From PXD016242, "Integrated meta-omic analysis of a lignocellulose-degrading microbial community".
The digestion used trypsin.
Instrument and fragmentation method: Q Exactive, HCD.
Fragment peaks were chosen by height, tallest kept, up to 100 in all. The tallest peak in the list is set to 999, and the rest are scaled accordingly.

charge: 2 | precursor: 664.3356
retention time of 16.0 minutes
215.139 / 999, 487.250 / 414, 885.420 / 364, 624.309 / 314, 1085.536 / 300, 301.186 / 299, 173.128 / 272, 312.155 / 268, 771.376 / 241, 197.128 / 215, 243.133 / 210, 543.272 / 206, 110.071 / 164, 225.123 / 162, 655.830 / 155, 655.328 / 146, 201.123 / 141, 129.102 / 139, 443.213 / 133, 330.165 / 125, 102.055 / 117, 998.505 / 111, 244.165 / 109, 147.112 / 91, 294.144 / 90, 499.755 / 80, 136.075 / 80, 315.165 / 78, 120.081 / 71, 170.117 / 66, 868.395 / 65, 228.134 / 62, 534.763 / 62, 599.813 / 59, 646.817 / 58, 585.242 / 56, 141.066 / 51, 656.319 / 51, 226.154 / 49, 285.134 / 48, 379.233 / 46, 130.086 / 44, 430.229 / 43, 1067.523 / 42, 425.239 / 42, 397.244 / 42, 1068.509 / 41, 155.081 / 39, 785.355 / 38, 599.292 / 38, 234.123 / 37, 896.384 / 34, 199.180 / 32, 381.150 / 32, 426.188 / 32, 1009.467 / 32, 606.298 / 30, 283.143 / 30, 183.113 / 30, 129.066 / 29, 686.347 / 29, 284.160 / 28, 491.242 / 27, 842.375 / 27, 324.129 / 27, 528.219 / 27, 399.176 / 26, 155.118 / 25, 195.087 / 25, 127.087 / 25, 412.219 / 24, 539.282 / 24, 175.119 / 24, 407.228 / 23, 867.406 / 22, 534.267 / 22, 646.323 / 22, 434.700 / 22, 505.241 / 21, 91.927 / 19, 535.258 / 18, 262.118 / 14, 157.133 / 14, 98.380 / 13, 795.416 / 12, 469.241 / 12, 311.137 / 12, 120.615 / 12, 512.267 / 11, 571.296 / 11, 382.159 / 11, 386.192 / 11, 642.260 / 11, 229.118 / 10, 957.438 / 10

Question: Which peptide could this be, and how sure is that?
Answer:
1. ELSLNFHGEGPK, 99%

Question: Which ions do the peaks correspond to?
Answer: 147.112 is y(1) | 244.165 is y(2) | 301.186 is y(3) | 430.229 is y(4) | 487.250 is y(5) | 624.309 is y(6) | 771.376 is y(7) | 386.192 is y(7)^2+ | 885.420 is y(8) | 443.213 is y(8)^2+ | 998.505 is y(9) | 499.755 is y(9)^2+ | 1085.536 is y(10) | 543.272 is y(10)^2+ | 599.813 is y(11)^2+ | 243.133 is b(2) | 330.165 is b(3) | 129.102 is y(1)-H2O | 130.086 is y(1)-NH3 | 226.154 is y(2)-H2O | 284.160 is y(3)-NH3 | 412.219 is y(4)-H2O | 469.241 is y(5)-H2O | 606.298 is y(6)-H2O | 867.406 is y(8)-H2O | 868.395 is y(8)-NH3 | 434.700 is y(8)-NH3^2+ | 491.242 is y(9)-NH3^2+ | 1067.523 is y(10)-H2O | 1068.509 is y(10)-NH3 | 534.267 is y(10)-H2O^2+ | 534.763 is y(10)-NH3^2+ | 225.123 is b(2)-H2O | 312.155 is b(3)-H2O | 425.239 is b(4)-H2O | 539.282 is b(5)-H2O | 686.347 is b(6)-H2O | 1009.467 is b(9)-H2O | 505.241 is b(9)-H2O^2+ | 102.055 is a(1) | 215.139 is a(2) | 655.328 is precursor-H2O^2+ | 127.087 is int GP-CO | 155.081 is int GP | 173.128 is int LS-CO | 183.113 is int LS-H2O | 195.087 is int HG | 201.123 is int LS | 228.134 is int LN | 234.123 is int NF-CO | 262.118 is int NF | 285.134 is int FH | 315.165 is int SLN | 324.129 is int HGE | 381.150 is int HGEG | 399.176 is int NFH | 110.071 is immonium H | 120.081 is immonium F | 655.830 is precursor-H2O^2+ M+1

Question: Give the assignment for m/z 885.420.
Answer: m/z 885.420 is labelled y(8), which refers to the last 8 residues (NFHGEGPK), charge 1+.

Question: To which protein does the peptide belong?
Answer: DNA-directed RNA polymerase subunit alpha (rpoA, A3DJK1, Acetivibrio thermocellus), residues 84 to 95.

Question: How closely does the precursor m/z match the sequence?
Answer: Since the calculated m/z is 664.3357, the error works out to -0.1 ppm.